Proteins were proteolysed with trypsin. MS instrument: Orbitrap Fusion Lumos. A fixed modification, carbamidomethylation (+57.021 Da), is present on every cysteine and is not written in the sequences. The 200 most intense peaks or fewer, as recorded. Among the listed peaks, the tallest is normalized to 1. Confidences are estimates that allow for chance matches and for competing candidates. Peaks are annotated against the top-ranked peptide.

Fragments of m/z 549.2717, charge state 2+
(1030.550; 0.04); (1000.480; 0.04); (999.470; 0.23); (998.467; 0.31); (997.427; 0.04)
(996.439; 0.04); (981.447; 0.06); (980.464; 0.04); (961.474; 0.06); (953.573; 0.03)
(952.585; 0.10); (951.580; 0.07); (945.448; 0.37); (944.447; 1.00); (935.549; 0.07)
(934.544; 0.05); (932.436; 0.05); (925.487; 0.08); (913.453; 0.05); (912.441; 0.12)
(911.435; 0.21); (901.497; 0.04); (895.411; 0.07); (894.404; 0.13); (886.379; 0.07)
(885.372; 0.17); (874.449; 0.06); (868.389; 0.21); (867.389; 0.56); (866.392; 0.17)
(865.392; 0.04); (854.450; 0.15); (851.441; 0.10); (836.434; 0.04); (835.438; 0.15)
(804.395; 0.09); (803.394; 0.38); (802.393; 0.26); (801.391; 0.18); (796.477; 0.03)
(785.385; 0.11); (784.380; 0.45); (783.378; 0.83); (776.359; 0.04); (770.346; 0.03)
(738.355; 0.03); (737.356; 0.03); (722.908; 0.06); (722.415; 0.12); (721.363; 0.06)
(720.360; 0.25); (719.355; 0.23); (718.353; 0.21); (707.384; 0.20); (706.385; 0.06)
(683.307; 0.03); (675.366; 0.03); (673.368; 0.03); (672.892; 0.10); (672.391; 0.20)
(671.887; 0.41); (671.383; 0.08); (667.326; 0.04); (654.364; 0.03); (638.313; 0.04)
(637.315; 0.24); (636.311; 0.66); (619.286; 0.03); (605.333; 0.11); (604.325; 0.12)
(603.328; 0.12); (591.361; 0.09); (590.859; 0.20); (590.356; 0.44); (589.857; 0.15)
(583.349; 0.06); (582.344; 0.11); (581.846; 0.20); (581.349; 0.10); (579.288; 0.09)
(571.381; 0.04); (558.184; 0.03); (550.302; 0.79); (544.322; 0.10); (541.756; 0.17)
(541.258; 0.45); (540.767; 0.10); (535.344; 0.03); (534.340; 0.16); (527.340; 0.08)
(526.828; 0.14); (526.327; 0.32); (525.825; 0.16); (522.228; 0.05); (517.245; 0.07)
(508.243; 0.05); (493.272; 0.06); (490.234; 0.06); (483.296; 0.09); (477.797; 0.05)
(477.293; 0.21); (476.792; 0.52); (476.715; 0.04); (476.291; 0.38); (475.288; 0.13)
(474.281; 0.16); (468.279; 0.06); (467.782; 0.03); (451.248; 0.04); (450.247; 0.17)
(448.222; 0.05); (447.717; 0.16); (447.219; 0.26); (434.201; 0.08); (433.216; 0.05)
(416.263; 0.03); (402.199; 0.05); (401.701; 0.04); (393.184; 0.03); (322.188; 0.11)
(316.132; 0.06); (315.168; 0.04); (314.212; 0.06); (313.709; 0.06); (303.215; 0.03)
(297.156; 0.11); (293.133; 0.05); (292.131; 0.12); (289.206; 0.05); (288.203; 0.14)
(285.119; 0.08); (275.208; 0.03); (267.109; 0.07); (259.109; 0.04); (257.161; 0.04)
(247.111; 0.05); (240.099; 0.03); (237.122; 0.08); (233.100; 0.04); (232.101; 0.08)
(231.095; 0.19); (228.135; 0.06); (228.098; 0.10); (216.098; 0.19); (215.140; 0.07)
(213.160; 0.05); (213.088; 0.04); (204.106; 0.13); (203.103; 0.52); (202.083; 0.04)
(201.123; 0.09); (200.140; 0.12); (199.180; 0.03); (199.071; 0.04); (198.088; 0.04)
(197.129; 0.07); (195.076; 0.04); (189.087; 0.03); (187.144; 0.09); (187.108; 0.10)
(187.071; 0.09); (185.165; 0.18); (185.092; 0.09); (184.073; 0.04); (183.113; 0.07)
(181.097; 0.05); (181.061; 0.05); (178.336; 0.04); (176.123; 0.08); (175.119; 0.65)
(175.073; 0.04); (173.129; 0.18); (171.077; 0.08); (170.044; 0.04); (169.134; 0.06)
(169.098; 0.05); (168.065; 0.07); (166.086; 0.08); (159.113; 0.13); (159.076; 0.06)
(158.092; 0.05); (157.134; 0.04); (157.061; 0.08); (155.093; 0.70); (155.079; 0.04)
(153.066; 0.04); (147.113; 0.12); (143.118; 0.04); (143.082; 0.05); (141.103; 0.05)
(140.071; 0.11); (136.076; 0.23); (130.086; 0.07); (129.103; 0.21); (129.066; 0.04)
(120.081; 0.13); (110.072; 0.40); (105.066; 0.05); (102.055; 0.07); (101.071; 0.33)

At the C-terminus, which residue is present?
Arginine, i.e. R.

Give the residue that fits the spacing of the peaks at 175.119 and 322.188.
The observed gap, 147.069, agrees with the residue mass of phenylalanine (F), 147.068.

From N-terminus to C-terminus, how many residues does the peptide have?
It contains 9 residues.

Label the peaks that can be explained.
- y1 +R, 175.12
- y2 +F, 322.19
- y3 +Q, 450.25
- y4 +E, 579.29
- y5 +G, 636.31
- y6 +F, 783.38
- y7 +Q, 911.44
- y8 +S, 998.47
- b2 +VS, 187.11
- b3 +Q, 315.17
- b7, 776.36
- y1-NH3, 158.09
- y3-NH3, 433.22
- y5-NH3, 619.29
- y7-NH3, 894.40
- y7-H2O²⁺, 447.22
- y8-H2O, 980.46
- y8-NH3, 981.45
- b2-H2O, 169.10
- b3-H2O, 297.16
- a2, 159.11
- precursor-NH3²⁺, 540.77
- Q immonium, 101.07
- E immonium, 102.06
- F immonium, 120.08
- y1+i, 176.12
- y7-H2O²⁺+i, 447.72
- y7-H2O²⁺+2i, 448.22
- y3+i, 451.25
- y5+i, 637.32
- y5+2i, 638.31
- y6+i, 784.38
- y6+2i, 785.39
- y7-NH3+i, 895.41
- y7+i, 912.44
- y8+i, 999.47
- y8+2i, 1000.48

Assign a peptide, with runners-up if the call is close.
VSQFGEQFR
Reliability: 0.99
Could also be: none close
Further peaks fit a co-eluting peptide: TEM(ox)DEWIR, 2+, precursor 548.24. Ions: y2 288.20, y3 474.28, y4 603.33, y5 718.35, y6 865.39